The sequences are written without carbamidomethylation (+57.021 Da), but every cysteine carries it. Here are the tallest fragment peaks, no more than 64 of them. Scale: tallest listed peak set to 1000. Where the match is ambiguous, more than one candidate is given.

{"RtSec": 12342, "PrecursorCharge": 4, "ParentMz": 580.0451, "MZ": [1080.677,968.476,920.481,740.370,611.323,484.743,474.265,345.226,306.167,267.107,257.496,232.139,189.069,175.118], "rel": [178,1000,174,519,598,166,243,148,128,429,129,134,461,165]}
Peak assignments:
- y8, 968.476
- y5, 611.323
- y6, 740.370
- b2, 189.069
- int(HE), 267.107
- y4, 474.265
- y16-H2O²⁺, 920.481
- y8²⁺, 484.743
- y1, 175.118
- y3, 345.226
- y2, 232.139
- y5²⁺, 306.167
Suggested sequence: MGAEAVHELLNAIDLEHEIGR
Est. probability: 90%
Mods: none
Monoisotopic mass: 2316.1532 Da
Backbone bonds with an ion: 8 of 20
Protein: DNA-directed RNA polymerase subunit beta' (rpoC, Q9HWC9)
Taxon: Pseudomonas aeruginosa

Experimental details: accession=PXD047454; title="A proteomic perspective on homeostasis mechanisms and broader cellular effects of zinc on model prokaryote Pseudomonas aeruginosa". Species: Pseudomonas aeruginosa PAO1. Recorded for this sample: material: cells; medium: M9 minimal medium; time: 16 h (mid-log phase). Peptides were produced with trypsin as the protease. The measurements were made on Q Exactive.